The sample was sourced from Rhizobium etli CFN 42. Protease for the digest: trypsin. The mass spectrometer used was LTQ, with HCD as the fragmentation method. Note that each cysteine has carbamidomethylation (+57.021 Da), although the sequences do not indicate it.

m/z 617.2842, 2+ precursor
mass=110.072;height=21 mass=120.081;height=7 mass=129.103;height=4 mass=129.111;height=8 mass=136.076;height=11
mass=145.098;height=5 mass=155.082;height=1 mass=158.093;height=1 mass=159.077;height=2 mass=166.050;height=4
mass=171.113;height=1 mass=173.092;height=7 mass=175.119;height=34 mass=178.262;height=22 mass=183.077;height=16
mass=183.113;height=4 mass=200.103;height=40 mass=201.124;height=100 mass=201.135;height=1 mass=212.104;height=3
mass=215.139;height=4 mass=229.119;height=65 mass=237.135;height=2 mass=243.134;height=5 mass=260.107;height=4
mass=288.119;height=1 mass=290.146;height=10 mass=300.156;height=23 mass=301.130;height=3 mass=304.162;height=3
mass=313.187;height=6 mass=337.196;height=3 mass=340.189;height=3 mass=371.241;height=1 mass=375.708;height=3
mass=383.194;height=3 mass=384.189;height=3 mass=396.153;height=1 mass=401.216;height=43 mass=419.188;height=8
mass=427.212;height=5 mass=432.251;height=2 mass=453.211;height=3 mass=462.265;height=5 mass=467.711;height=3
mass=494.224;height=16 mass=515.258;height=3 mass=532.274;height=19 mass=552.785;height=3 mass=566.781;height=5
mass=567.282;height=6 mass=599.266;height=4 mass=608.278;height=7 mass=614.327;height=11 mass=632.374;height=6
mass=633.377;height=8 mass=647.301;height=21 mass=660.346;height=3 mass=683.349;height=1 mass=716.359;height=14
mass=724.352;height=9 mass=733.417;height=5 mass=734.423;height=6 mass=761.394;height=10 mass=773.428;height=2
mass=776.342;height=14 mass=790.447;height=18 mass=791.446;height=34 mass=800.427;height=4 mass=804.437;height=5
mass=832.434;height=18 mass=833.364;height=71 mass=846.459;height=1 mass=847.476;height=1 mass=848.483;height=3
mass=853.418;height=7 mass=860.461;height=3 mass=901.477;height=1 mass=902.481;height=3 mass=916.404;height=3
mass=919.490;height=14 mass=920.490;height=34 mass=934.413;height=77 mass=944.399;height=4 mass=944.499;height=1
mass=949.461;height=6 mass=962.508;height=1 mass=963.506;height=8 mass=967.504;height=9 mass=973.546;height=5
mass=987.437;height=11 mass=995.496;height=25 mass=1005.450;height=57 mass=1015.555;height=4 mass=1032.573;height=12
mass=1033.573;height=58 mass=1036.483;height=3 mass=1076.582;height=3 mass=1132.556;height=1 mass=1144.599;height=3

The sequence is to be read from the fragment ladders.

Neutral precursor mass: 1232.554 Da, from m/z 617.2842 at charge 2+.

The y series goes from the C-terminus, and its starting value is water plus a proton (19.018):
y1 175.119: +156.101 = R
y2 290.146: +115.027 = D
y3 419.188: +129.042 = E
y4 532.274: +113.086 = L/I
y5 647.301: +115.027 = D
y6 776.342: +129.041 = E
y7 833.364: +57.022 = G
y8 934.413: +101.049 = T
y9 1005.450: +71.037 = A
Taking the last y ion from MH+ leaves 228.11 = a gap that fits D + L/I, or E + V, or M + P (order open)

b series (read from the N-terminus; start 1.007, a proton):
b2 229.119: +228.112 = a gap that fits D + L/I, or E + V, or M + P (order open)
b3 300.156: +71.037 = A

These steps get as far as [gap 228.112]ATGEDLEDR, leaving the gaps open. L is written for L/I.

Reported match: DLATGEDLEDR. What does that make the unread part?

The gap of 228.112 is DL, calculated 228.111.
Total: 1232.552 Da calculated, 1232.554 Da from the precursor.

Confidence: secure, 99%
Identified fragments: a2 (201.12); y8 (934.41); y7 (833.36); b2 (229.12); y9 (1005.45); y1 (175.12); b3 (300.16); y5 (647.30); y4 (532.27); y9-18^2 (494.22); y6 (776.34); y9-18 (987.44); y2 (290.15); y3 (419.19); precursor-18^2 (608.28); int(AT) (173.09); int(LE) (243.13); int(AT-28) (145.10); int(LE-28) (215.14); y8^2 (467.71); b4-18 (383.19); y8-18 (916.40); int(TG) (159.08); int(AT-18) (155.08); y1-17 (158.09); int(TGE) (288.12)
Apparently also in the isolation window: AQLEGTGISVTR, 2+, precursor 616.34. Ions: b2 (200.10); b3 (313.19); y4 (462.27); y6 (632.37); y7 (733.42); y8 (790.45); y9 (919.49); y10 (1032.57)